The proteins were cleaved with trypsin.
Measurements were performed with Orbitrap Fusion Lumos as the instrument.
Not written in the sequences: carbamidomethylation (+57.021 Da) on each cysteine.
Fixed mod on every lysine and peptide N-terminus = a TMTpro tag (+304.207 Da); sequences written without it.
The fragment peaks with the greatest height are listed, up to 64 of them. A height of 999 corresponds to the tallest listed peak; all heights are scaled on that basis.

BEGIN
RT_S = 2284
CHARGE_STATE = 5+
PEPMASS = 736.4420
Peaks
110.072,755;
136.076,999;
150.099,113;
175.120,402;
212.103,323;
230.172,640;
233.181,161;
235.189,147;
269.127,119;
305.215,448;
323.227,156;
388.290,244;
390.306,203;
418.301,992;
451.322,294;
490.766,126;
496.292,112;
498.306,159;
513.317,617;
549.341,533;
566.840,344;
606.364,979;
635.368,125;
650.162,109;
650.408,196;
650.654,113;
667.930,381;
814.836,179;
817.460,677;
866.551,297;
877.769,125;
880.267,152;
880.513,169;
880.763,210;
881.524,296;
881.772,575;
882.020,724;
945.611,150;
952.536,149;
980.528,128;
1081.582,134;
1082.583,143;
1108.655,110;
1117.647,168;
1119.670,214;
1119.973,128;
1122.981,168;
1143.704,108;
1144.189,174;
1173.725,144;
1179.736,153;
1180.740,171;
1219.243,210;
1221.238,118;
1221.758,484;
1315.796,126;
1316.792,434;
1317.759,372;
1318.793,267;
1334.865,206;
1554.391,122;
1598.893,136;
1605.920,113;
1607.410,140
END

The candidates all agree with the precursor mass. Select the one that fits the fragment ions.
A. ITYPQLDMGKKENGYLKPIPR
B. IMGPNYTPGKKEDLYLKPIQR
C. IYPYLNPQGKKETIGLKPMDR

B fits best. b and y ions that find a matching peak: 2 for A, 13 for B and 2 for C.

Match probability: 99%
Interpreted peaks: 136.076 -> imm. Y; 175.120 -> y1; 212.103 -> internal PN; 269.127 -> internal GPN; 305.215 -> cleaved tag; 390.306 -> a1; 418.301 -> b1; 496.292 -> y4-NH3; 513.317 -> y4; 549.341 -> b2; 606.364 -> b3; 667.930 -> y8^2+; 817.460 -> b5; 866.551 -> y14^3+; 945.611 -> y5; 952.536 -> a6; 980.528 -> b6; 1081.582 -> b7; 1082.583 -> b7 13C; 1221.758 -> y7; 1334.865 -> y8